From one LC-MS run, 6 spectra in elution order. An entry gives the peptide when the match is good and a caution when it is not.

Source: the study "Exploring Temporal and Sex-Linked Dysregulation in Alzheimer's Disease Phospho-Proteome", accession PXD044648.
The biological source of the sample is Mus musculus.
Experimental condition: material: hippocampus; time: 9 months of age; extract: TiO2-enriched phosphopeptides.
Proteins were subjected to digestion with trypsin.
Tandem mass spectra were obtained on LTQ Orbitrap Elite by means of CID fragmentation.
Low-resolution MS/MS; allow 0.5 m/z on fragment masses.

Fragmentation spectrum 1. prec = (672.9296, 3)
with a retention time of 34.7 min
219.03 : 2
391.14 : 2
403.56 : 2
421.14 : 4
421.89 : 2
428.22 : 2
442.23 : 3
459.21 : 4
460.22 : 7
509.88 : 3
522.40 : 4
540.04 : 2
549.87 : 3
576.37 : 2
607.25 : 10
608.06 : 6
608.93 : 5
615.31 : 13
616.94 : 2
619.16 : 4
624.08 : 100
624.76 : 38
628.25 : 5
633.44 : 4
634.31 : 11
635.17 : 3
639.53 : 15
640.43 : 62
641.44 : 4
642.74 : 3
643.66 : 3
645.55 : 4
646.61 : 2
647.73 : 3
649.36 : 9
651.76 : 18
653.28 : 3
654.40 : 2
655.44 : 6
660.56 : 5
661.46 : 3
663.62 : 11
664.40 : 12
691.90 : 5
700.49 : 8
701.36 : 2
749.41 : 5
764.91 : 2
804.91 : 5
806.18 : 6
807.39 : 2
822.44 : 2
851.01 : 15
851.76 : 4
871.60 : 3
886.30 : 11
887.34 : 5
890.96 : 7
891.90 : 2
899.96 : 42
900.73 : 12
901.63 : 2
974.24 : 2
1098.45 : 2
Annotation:
391.14: b4+
607.25: a6+
639.53: b12++
640.43: precursor-H3PO4+++
642.74: y13-H3PO4++
649.36: y18+++
653.28: y6+
691.90: y13++
700.49: y14-H3PO4++
749.41: y14++
764.91: y15-H3PO4++
851.01: y17-H3PO4++
871.60: y16++
899.96: y17++
974.24: b9+
ID: AM[+15.9949]GDEDS[+79.9663]GDSDTSPKPSPK (confidence 95%)
Elemental formula: C76H122N21O39PS
Bond coverage: 9 of 18
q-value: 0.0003
Source protein: Disks large-associated protein 1 (Dlgap1, Q9D415)
Protein positions: 356-374
Order taken from the database: S7-D9, S10-T12, P14-K19

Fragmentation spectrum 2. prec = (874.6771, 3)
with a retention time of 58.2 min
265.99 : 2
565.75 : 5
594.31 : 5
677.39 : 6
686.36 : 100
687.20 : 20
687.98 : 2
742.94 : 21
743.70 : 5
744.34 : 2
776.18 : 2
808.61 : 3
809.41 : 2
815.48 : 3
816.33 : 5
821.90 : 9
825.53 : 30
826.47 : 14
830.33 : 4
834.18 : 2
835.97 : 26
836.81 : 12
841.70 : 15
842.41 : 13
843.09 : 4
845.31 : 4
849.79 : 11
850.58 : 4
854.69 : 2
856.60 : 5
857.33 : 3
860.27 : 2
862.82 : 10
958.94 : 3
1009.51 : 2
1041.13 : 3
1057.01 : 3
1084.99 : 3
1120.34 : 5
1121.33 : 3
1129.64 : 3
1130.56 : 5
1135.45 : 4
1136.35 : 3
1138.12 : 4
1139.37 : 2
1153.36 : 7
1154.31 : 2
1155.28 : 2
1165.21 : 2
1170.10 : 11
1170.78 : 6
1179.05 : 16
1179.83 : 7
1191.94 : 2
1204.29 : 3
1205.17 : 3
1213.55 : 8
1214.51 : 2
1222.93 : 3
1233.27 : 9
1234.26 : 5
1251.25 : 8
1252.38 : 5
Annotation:
265.99: y2+
686.36: y13++
742.94: y14++
821.90: y16++
842.41: precursor-H3PO4+++
856.60: y17-H3PO4++
1170.10: b22-H2O++
1179.05: b22++
1233.27: b11-H2O+
1234.26: b11-H2O+ iso1
ID: TLSQS[+79.9663]SES[+79.9663]GTLPSGPPGHTM[+15.9949]EVSC[+57.0215] (confidence 20%); alternatively TLSQS[+79.9663]S[+79.9663]ESGTLPSGPPGHTM[+15.9949]EVSC[+57.0215] (confidence 15%); alternatively TLS[+79.9663]QSSES[+79.9663]GTLPSGPPGHTM[+15.9949]EVSC[+57.0215] (confidence 10%); alternatively TLS[+79.9663]QSS[+79.9663]ESGTLPSGPPGHTM[+15.9949]EVSC[+57.0215] (confidence 10%); alternatively anything else (confidence 45%)
The fragments leave the site open.

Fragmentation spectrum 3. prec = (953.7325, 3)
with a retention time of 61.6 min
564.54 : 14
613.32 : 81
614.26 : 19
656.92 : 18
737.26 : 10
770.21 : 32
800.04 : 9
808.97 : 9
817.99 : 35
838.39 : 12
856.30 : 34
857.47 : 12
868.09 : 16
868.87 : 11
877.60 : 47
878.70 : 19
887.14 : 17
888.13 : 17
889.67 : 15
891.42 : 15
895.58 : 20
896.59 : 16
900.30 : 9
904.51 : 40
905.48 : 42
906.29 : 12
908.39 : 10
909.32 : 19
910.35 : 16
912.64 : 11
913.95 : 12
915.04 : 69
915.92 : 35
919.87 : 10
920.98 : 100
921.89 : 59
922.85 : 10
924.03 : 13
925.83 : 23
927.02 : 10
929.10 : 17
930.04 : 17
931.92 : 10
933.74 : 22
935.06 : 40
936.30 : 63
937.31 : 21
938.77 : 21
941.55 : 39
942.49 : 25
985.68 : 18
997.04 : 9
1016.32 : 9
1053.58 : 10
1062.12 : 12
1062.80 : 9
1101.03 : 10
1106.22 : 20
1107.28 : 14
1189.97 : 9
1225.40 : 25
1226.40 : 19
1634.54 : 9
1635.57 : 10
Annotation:
613.32: y11++
656.92: y12++
737.26: y7+
808.97: b16-H2O++
817.99: b16++
877.60: y16++
915.04: b18++
920.98: precursor-H3PO4+++
935.06: y17++
985.68: y18++
1062.12: b20++
1225.40: y11+
1226.40: y11+ iso1
1634.54: b16+
1635.57: b16+ iso1
ID: GGSLGC[+57.0215]QTETDPDTQSPPYMGATS[+79.9663]PPK (confidence 75%); alternatively GGSLGC[+57.0215]QTETDPDTQSPPYMGAT[+79.9663]SPPK (confidence 15%)
The fragments leave the site open.
Source protein: Protein piccolo (Pclo, Q9QYX7)
Protein positions: 3491-3517

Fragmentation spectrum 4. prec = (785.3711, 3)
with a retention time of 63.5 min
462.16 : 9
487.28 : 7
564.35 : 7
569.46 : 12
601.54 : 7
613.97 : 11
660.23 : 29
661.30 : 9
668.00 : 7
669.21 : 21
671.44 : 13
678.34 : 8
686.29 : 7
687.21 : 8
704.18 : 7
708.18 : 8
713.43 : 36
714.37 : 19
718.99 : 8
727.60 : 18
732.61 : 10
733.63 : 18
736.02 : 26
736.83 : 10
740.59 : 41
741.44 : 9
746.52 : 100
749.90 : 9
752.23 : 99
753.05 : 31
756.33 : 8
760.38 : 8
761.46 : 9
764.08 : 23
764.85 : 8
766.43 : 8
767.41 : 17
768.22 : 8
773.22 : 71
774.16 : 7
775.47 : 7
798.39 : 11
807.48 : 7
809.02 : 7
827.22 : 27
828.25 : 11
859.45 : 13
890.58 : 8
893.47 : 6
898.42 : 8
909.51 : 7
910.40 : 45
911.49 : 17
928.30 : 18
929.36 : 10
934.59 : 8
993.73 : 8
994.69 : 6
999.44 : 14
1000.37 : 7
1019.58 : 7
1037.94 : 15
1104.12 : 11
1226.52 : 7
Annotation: none
ID: unidentified

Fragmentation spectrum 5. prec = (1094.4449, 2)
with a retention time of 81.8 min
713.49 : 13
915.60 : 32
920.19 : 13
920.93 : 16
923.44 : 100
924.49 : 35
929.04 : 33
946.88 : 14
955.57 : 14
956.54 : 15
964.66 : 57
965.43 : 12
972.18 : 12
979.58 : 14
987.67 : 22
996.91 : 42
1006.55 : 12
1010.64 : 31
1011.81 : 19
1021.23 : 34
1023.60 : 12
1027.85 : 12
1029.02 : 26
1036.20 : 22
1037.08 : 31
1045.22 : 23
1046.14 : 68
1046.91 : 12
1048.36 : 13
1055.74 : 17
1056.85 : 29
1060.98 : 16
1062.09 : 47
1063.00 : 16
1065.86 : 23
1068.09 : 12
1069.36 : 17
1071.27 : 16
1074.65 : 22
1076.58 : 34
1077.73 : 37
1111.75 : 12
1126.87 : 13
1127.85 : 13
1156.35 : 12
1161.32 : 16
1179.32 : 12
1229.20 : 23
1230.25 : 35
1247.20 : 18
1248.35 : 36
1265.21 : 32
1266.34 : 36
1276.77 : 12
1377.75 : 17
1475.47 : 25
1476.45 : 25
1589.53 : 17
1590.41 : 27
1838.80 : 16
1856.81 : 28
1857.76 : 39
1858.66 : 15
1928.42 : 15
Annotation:
713.49: y7+
923.44: y9+
924.49: y9+ iso1
1010.64: y10+
1011.81: y10+ iso1
1111.75: y11+
1161.32: b12-NH3+
1248.35: b13-NH3+
1265.21: b13+
1377.75: b15-H3PO4+
1475.47: b15+
1476.45: b15+ iso1
1589.53: b16+
1838.80: b19-H2O+
1856.81: b19+
1857.76: b19+ iso1
ID: EAAGGNDS[+79.9663]S[+79.9663]GATSPINPAVALE (confidence 55%); alternatively EAAGGNDS[+79.9663]SGAT[+79.9663]SPINPAVALE (confidence 15%); alternatively EAAGGNDSS[+79.9663]GAT[+79.9663]SPINPAVALE (confidence 10%); alternatively anything else (confidence 20%)
The fragments leave the site open.
Source protein: Neural cell adhesion molecule L1 (L1cam, P11627)
Protein positions: 1239-1260

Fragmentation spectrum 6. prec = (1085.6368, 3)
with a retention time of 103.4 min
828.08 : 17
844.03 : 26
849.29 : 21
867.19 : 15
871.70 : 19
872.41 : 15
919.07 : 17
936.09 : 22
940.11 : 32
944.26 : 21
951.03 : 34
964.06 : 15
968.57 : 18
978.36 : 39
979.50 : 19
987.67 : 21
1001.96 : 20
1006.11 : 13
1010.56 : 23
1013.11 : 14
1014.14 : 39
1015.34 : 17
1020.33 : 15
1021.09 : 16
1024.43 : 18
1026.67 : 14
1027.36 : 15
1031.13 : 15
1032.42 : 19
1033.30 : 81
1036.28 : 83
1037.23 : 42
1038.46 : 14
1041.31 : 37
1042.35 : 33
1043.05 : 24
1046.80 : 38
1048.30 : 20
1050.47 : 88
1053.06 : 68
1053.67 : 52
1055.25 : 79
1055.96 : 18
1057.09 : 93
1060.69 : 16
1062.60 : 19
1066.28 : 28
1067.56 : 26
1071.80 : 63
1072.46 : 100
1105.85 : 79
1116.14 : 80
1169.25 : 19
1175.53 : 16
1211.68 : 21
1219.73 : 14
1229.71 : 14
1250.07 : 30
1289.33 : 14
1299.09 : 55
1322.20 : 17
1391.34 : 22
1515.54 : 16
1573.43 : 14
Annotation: none
ID: no peptide assigned